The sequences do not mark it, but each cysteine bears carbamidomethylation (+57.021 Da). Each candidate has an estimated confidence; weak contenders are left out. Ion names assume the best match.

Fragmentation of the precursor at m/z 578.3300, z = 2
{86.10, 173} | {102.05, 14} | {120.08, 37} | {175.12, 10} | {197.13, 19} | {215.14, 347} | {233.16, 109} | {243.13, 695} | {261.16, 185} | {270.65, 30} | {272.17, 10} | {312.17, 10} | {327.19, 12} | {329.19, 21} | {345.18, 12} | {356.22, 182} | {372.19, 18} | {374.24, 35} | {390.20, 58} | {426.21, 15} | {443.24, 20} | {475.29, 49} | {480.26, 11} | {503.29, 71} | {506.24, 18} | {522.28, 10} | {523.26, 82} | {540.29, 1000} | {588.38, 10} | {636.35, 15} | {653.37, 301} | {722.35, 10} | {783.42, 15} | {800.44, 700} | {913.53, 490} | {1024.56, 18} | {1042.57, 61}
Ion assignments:
| m/z | ion |
|---|---|
| 175.12 | y1 +R |
| 272.17 | y2 +P |
| 329.19 | y3 +G |
| 443.24 | y4 +N |
| 540.29 | y5 +P |
| 270.65 | y5²⁺ |
| 653.37 | y6 +I |
| 327.19 | y6²⁺ |
| 800.44 | y7 +F |
| 913.53 | y8 +I |
| 1042.57 | y9 +E |
| 243.13 | b2 +LE |
| 356.22 | b3 +I |
| 503.29 | b4 +F |
| 312.17 | y3-NH3 |
| 426.21 | y4-NH3 |
| 523.26 | y5-NH3 |
| 636.35 | y6-NH3 |
| 783.42 | y7-NH3 |
| 1024.56 | y9-H2O |
| 215.14 | a2 |
| 475.29 | a4 |
| 233.16 | IF-CO internal |
| 261.16 | IF internal |
| 372.19 | EIF-H2O internal |
| 374.24 | IFI internal |
| 390.20 | EIF internal |
| 86.10 | immonium L/I |
| 102.05 | immonium E |
| 120.08 | immonium F |
Proposed sequence: LEIFIPNGPR, very high, 99%
PTMs: none
Chemical formula: C54H86N14O14
Theoretical neutral mass: 1154.6448 Da
Mass error: +0.6 ppm
Intensity explained: 98%
Bonds covered: 9 of 9
Protein: Energy-dependent translational throttle protein EttA (ettA, A0A246EX97)
Residues: 320-329
Species: Prevotella intermedia
Precursor neutral mass: 1154.645 Da

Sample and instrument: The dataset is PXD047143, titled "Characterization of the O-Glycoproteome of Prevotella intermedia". The sample comes from Prevotella intermedia ATCC 25611 = DSM 20706. The sample: strain: ATCC 25611. The peptides result from digestion with trypsin. Instrument = Orbitrap Fusion Lumos.